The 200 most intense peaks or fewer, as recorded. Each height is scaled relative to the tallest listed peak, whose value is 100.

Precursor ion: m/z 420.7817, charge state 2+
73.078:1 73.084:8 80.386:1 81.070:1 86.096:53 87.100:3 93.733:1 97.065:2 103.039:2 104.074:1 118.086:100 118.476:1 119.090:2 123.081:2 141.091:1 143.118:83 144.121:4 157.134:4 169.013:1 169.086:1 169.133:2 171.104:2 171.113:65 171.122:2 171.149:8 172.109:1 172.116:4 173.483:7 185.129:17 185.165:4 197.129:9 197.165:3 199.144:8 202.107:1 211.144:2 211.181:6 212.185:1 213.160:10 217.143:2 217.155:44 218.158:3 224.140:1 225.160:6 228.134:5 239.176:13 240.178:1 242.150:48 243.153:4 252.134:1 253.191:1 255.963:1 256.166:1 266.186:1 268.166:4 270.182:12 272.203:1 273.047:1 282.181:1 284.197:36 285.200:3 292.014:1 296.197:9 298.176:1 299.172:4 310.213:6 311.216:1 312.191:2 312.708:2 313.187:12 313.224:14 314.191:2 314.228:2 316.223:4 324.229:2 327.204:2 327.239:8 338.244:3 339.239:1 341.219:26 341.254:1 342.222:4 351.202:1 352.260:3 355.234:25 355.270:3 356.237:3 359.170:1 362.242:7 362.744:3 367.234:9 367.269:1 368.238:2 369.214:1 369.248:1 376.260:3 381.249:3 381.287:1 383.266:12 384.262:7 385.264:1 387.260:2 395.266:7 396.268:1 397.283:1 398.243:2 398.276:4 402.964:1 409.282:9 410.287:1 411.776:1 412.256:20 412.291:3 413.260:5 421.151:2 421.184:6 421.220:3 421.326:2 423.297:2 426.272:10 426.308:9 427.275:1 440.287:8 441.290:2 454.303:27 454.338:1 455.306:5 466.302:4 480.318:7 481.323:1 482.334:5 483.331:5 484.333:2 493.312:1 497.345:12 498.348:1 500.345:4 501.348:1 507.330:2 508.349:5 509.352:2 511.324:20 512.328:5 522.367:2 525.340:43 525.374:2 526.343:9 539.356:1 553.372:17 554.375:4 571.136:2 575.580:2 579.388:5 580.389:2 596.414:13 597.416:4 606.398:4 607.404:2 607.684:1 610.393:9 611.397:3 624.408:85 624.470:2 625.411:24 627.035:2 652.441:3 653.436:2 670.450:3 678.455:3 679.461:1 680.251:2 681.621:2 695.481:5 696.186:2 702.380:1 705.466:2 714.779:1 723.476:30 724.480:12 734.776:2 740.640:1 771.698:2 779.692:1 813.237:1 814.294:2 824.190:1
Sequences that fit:
#1 GLAVLAVVV | high
Monoisotopic mass: 839.5480 Da | Precursor mass error: +1.0 ppm | Intensity explained: 67% | Source protein: HLA class I histocompatibility antigen, B alpha chain (HLA-B, P01889) | Residues: 314-322
Ion assignments:
| m/z | ion |
|---|---|
| 118.086 | y1+ |
| 217.155 | y2+ |
| 316.223 | y3+ |
| 387.260 | y4+ |
| 500.345 | y5+ |
| 670.450 | y7+ |
| 171.113 | b2+ |
| 242.150 | b3+ |
| 341.219 | b4+ |
| 454.303 | b5+ |
| 525.340 | b6+ |
| 624.408 | b7+ |
| 723.476 | b8+ |
| 199.144 | y2-H2O+ |
| 369.248 | y4-H2O+ |
| 224.140 | b3-H2O+ |
| 507.330 | b6-H2O+ |
| 606.398 | b7-H2O+ |
| 705.466 | b8-H2O+ |
| 143.118 | a2+ |
| 313.224 | a4+ |
| 426.308 | a5+ |
| 497.345 | a6+ |
| 596.414 | a7+ |
| 695.481 | a8+ |
| 411.776 | parent-H2O++ |
| 157.134 | int. LA-CO |
| 185.129 | int. LA |
| 185.165 | int. VL-CO |
| 213.160 | int. VL |
| 270.182 | int. AVV |
| 284.197 | int. LAV |
| 355.234 | int. AVLA |
| 383.266 | int. VLAV |
| 397.283 | int. LAVL |
| 86.096 | imm. L/I |
| 87.100 | imm. L/I isotope |
| 119.090 | y1+ isotope |
| 144.121 | a2+ isotope |
| 218.158 | y2+ isotope |
| 243.153 | b3+ isotope |
| 285.200 | int. LAV isotope |
| 314.228 | a4+ isotope |
| 342.222 | b4+ isotope |
| 356.237 | int. AVLA isotope |
| 455.306 | b5+ isotope |
| 498.348 | a6+ isotope |
| 501.348 | y5+ isotope |
| 526.343 | b6+ isotope |
| 597.416 | a7+ isotope |
| 607.404 | b7-H2O+ isotope |
| 625.411 | b7+ isotope |
| 724.480 | b8+ isotope |

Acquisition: In terms of species, the sample is from Homo sapiens. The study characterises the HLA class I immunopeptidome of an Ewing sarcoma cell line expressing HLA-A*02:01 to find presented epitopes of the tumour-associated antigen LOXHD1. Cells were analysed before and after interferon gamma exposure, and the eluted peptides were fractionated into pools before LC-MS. Conditions of this sample: run type: fraction series; strain: SK-N-MC expressing HLA-A*02:01; material: cells; health: Ewing sarcoma; treatment: interferon gamma; dose: 100 IU/mL; time: 24 h; extract: HLA class I peptides (bb7.2 immunoprecipitation); fraction: 7. No protease digestion was performed before the peptides were measured. Run on Orbitrap Fusion, fragmented with HCD.